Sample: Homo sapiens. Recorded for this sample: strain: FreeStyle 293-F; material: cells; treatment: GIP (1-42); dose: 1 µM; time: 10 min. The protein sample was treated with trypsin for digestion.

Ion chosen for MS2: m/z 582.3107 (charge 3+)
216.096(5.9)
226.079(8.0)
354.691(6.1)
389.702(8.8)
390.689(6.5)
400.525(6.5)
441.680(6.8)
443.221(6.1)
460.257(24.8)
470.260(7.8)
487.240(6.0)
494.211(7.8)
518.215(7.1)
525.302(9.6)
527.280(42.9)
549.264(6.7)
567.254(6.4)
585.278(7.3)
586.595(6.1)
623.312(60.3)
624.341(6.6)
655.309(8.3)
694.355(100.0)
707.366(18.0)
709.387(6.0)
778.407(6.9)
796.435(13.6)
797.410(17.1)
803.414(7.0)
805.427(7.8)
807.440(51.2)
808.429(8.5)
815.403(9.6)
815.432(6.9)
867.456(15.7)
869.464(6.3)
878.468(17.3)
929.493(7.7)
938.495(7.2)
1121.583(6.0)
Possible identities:
* [+57.0215]-IINEPTAAAIAYGLDR - 70%
Neutral mass: 1743.910 Da
Marked peaks:
- y6, 694.355
- y5, 623.312
- y7, 807.440
- b4, 527.280
- y4, 460.257
- b6-H2O, 707.366
- y8, 878.468
- b8, 867.456
- b7, 796.435
- int. PTAAAI, 525.302
- b9, 938.495
- b7-H2O, 778.407
- b5, 624.341
- y4-NH3, 443.221
- y11, 1121.583